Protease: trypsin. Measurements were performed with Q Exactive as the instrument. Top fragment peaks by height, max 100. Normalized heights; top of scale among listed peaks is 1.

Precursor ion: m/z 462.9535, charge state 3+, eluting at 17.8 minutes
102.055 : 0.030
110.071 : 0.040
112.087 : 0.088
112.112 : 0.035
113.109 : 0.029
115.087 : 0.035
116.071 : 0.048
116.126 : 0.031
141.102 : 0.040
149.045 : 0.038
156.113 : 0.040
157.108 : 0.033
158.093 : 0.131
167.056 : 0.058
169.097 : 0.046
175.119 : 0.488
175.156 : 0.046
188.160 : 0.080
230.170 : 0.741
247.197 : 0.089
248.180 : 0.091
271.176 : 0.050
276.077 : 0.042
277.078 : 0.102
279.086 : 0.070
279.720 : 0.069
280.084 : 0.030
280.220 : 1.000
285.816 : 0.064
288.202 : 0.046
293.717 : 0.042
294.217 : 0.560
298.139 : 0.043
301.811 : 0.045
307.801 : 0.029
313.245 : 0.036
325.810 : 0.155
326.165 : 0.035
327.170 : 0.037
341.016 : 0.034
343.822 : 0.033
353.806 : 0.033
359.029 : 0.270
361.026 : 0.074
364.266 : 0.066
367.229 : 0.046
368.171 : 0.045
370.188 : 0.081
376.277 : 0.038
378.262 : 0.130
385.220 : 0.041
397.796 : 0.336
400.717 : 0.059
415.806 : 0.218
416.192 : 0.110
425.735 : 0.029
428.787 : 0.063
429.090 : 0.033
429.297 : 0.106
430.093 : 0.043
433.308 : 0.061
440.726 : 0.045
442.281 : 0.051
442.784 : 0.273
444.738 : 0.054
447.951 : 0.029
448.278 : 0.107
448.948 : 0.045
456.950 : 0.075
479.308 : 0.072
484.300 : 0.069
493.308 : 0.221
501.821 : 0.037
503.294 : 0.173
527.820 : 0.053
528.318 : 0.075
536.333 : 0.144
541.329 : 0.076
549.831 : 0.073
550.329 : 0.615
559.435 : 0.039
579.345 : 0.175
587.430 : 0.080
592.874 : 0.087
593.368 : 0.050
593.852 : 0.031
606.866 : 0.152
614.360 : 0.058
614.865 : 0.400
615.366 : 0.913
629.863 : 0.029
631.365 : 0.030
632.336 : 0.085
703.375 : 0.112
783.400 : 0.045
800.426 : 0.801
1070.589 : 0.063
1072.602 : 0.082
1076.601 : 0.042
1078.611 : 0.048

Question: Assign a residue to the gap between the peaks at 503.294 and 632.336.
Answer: The observed gap, 129.042, agrees with the residue mass of glutamate (E), 129.043.

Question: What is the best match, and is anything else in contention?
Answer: [TMT6plex]-K[TMT6plex]PAETNLR (almost certain, 99%)

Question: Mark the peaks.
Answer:
- 102.055: imm(E)
- 112.087: imm(R-NH3)
- 157.108: y1-H2O
- 158.093: y1-NH3
- 175.119: y1
- 230.170: tag ion
- 271.176: y2-NH3
- 288.202: y2
- 294.217: b1++
- 298.139: internal-PAE
- 378.262: b3++
- 385.220: y3-NH3
- 400.717: y7++
- 442.784: b4++
- 456.950: p-H2O+++
- 484.300: b5-H2O++
- 493.308: b5++
- 503.294: y4
- 541.329: b6-H2O++
- 550.329: b6++
- 559.435: a1
- 587.430: b1
- 606.866: b7++
- 632.336: y5
- 703.375: y6
- 783.400: y7-NH3
- 800.426: y7

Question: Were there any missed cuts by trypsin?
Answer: Zero.

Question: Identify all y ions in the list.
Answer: y1, y2, y4, y5, y6 and y7.

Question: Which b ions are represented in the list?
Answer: b1, b3, b4, b5, b6 and b7.